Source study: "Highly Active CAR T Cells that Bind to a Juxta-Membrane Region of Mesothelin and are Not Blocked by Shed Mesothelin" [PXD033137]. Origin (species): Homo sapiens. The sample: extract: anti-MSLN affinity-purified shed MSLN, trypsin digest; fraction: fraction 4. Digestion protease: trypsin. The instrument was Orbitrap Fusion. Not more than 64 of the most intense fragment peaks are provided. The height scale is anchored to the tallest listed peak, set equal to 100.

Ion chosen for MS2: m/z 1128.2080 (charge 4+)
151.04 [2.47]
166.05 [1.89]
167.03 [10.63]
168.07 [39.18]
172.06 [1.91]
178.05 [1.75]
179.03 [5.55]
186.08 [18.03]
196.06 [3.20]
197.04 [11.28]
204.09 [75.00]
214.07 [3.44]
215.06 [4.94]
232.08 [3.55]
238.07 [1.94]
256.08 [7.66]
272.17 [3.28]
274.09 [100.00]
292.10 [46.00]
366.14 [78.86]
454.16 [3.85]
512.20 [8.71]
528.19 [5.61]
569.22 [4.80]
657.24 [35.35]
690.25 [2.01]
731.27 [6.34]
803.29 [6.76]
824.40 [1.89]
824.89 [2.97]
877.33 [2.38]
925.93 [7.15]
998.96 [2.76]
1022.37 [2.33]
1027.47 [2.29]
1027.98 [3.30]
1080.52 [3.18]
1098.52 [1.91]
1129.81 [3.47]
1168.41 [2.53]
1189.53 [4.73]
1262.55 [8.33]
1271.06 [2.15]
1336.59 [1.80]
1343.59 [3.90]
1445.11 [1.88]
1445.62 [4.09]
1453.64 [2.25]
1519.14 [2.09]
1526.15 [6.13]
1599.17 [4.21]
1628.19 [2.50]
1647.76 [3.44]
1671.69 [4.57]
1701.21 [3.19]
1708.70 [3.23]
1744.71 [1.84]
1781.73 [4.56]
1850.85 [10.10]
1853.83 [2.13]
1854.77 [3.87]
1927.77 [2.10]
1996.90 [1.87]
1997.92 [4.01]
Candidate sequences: none found
Neutral mass: 4508.803 Da